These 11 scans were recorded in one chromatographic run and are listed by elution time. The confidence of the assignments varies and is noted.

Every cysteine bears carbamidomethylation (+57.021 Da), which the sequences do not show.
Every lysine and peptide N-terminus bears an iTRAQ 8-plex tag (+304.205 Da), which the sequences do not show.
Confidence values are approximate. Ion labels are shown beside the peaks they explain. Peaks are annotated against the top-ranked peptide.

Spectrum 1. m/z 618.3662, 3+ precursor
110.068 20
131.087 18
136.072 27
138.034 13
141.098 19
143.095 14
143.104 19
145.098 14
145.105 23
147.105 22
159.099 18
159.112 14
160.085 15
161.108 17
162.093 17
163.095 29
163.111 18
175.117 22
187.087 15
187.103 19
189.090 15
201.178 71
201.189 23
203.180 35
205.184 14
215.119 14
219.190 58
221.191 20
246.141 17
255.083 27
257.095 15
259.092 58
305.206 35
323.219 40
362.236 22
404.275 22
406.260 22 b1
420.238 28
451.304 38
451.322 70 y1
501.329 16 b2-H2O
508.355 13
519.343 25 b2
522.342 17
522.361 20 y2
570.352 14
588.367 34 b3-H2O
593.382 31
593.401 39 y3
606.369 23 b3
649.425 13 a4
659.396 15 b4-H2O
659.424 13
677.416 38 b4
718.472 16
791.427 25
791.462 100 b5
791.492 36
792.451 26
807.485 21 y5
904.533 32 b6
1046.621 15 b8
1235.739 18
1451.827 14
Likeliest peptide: TISANIAAN[Deamidated]VAAK
Estimated probability: 90%
Runners-up: none close
Modifications: deamidation on N9 | Cleavages seen: 10 of 12 | Residues the ladder does not order: N9-V10

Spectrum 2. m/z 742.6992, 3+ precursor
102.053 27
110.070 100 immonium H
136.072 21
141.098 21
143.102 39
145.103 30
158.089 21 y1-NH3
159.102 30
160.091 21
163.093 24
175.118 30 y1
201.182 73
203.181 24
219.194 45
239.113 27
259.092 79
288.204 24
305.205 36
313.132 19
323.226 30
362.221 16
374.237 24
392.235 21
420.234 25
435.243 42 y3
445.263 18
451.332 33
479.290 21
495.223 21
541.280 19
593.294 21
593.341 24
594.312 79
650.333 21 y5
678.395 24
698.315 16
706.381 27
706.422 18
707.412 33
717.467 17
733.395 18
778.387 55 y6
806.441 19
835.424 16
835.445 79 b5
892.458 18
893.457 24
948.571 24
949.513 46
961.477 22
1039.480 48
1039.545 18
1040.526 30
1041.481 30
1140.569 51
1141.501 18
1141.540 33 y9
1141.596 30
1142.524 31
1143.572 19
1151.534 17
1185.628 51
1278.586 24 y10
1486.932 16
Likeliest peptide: SSNIEIHTFN[Deamidated]QSQYPR
Estimated probability: 40%
Runners-up: none close

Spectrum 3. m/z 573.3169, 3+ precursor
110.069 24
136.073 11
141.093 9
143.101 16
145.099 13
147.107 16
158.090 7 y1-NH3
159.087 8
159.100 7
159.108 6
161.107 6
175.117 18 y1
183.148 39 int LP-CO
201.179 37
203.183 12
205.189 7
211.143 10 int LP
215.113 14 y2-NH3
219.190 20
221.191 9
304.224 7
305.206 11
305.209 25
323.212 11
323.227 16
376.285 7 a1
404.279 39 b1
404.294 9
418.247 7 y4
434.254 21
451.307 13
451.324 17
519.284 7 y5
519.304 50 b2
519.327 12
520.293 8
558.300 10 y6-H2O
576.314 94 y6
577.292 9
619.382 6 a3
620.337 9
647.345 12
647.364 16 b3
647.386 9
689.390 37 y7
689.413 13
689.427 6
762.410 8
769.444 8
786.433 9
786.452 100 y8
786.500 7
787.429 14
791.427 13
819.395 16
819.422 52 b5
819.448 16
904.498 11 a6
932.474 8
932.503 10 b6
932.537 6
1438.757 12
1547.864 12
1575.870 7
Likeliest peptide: VDQN[Deamidated]GLPLGTSVGR
Estimated probability: 90%
Runners-up: none close
Modifications: deamidation on N4 | Cleavages seen: 10 of 13 | Residues the ladder does not order: N4-G5, S11-G13

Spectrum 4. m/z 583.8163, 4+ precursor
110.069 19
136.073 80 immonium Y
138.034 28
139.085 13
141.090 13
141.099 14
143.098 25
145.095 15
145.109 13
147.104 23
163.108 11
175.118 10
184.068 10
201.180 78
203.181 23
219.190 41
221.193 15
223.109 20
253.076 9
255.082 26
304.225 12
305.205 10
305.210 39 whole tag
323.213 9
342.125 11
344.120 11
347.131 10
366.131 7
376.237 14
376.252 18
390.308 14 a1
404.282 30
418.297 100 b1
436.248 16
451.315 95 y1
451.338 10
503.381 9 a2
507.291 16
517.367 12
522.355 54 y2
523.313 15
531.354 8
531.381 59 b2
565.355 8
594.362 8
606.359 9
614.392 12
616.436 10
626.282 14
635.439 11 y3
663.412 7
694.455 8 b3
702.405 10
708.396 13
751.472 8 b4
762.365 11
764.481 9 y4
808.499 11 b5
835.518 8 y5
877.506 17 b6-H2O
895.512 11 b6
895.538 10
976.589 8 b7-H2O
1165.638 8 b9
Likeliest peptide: IIYGGSVNGGNCAELAK isolated at M+1
Estimated probability: 60%
Runners-up: IIYGGSVN[Deamidated]GGNCAELAK (30%); IIYGGSVNGGN[Deamidated]CAELAK (10%)

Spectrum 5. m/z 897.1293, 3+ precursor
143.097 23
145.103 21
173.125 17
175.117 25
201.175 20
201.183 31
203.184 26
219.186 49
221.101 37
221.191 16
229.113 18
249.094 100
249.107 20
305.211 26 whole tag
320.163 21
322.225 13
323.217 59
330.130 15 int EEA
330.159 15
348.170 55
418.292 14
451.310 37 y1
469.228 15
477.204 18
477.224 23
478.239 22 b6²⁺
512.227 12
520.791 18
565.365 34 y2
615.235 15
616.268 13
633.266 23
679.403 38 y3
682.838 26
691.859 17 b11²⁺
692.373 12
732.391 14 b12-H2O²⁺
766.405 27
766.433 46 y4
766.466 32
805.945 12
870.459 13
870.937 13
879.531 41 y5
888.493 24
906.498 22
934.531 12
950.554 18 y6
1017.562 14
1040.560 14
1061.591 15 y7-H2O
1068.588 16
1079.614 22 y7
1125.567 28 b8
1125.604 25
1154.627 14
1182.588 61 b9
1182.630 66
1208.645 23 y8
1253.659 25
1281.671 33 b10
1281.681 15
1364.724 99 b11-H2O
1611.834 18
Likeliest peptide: Q[Ammonia-loss]HVESSLGGVTVEEAISNNK
Estimated probability: 65%
Runners-up: none close

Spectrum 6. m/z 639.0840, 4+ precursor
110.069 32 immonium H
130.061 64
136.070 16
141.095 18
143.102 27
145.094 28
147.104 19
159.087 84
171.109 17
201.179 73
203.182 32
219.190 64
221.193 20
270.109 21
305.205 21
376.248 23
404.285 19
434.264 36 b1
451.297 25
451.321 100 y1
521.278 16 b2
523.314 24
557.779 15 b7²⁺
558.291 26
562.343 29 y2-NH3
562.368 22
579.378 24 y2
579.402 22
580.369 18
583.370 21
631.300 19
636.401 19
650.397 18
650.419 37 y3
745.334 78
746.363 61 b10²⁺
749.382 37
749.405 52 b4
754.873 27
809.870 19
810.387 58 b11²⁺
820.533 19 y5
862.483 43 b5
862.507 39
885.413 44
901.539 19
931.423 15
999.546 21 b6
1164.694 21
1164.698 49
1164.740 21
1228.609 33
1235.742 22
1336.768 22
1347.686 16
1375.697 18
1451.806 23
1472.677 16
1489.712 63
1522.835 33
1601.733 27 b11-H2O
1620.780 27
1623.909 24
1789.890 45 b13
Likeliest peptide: ESIDLHDN[Deamidated]FDQIGLAQK isolated at M+1
Estimated probability: 70%
Runners-up: ESIDLHDNFDQ[Deamidated]IGLAQK isolated at M+1 (20%)

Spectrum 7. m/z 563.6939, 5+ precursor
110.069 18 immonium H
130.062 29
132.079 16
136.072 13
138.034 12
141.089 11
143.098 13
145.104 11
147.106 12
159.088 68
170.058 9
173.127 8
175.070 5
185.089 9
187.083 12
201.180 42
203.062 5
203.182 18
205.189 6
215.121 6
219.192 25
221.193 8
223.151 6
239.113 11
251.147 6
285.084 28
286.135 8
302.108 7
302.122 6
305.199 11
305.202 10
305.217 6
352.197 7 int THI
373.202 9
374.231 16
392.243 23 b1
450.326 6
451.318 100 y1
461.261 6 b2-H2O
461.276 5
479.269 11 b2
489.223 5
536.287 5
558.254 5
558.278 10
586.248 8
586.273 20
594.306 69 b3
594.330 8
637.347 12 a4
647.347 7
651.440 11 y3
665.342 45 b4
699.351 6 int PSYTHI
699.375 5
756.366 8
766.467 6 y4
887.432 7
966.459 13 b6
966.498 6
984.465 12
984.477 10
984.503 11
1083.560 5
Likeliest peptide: SSN[Deamidated]AWDPSYTHIGIDVN[Deamidated]SIK
Estimated probability: 60%
Runners-up: SSN[Deamidated]AWDPSYTHIGIDVNSIK isolated at M+1 (25%)

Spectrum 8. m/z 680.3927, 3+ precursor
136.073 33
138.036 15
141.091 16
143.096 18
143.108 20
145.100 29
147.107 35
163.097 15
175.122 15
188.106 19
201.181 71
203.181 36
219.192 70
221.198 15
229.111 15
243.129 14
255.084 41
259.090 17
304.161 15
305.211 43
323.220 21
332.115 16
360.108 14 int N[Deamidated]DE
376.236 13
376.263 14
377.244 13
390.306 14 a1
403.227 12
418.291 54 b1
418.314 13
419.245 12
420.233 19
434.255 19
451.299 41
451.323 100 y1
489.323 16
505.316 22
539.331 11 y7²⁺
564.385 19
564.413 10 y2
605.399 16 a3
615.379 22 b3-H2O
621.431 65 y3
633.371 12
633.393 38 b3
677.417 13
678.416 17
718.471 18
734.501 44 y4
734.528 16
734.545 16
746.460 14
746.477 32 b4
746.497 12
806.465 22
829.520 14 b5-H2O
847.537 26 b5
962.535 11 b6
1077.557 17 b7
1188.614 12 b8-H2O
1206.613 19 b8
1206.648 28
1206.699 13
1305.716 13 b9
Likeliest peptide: LSQLTN[Deamidated]DEVLGLK
Estimated probability: 90%
Runners-up: LSQLTNDEVLGLK isolated at M+1 (10%)
Modifications: deamidation on N6 | Cleavages seen: 11 of 12 | Residues the ladder does not order: S2-Q3

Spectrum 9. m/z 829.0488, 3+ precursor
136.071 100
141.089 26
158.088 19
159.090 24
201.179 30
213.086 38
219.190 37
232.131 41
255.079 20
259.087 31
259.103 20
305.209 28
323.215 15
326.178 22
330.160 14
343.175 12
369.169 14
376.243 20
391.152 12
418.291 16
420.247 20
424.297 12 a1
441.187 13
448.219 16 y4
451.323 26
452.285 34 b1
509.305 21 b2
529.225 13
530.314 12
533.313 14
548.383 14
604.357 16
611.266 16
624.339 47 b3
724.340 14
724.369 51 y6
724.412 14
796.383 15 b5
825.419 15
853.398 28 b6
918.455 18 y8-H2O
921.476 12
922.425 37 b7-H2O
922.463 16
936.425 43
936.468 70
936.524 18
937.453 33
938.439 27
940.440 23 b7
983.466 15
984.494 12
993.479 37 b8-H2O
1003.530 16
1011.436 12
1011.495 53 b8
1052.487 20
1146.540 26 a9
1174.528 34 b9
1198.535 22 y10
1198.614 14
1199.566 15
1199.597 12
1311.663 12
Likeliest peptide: FGN[Deamidated]GDGSAYLFDPDIYTDGR
Estimated probability: 99%
Runners-up: none close
Modifications: deamidation on N3 | Cleavages seen: 11 of 19 | Residues the ladder does not order: G4-D5, F11-D14, I15-Y16, T17-R20

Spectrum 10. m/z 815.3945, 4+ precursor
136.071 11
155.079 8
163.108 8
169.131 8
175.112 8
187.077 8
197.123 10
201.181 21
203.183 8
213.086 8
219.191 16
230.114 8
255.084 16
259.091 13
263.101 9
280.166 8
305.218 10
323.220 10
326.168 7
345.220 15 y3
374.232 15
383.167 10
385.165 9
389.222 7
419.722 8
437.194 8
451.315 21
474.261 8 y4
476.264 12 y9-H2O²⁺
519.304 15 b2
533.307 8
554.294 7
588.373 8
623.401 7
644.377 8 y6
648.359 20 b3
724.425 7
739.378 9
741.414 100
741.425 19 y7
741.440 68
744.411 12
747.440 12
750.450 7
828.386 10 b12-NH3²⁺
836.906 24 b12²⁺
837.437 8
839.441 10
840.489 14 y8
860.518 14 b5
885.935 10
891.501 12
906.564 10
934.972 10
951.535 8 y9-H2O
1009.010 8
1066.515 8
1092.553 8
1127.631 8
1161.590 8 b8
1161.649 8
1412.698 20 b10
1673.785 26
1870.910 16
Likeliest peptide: VDEVLGEDHNMEPVFDGTEVPGLEGLR isolated at M+1
Estimated probability: 80%
Runners-up: none close

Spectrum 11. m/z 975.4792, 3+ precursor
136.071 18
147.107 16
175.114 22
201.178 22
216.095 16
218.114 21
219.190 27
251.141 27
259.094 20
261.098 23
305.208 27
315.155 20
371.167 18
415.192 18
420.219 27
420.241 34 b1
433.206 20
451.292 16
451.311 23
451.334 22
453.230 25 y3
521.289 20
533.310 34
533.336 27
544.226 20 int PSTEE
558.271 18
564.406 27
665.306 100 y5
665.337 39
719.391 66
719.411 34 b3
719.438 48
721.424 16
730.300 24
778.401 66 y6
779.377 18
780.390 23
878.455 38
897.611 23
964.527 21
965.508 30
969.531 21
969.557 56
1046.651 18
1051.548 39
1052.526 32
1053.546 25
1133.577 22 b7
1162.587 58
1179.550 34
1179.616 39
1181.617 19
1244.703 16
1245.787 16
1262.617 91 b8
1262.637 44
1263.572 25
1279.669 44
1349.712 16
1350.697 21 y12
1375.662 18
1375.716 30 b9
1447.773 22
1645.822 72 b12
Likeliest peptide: DIWPSTEEIAQAVQ[Deamidated]SSVLPDMFR
Estimated probability: 30%
Runners-up: DIWPSTEEIAQ[Deamidated]AVQSSVLPDMFR (10%)

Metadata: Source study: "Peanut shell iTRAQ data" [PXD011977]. The biological source of the sample is Arachis hypogaea. iTRAQ-labelled peptides pooled, fractionated by high-pH (pH 9.8) reversed-phase HPLC on a Prominence system, fractions analysed on a TripleTOF 5600. Peptides were generated by digestion with trypsin. These spectra were measured on TripleTOF 5600.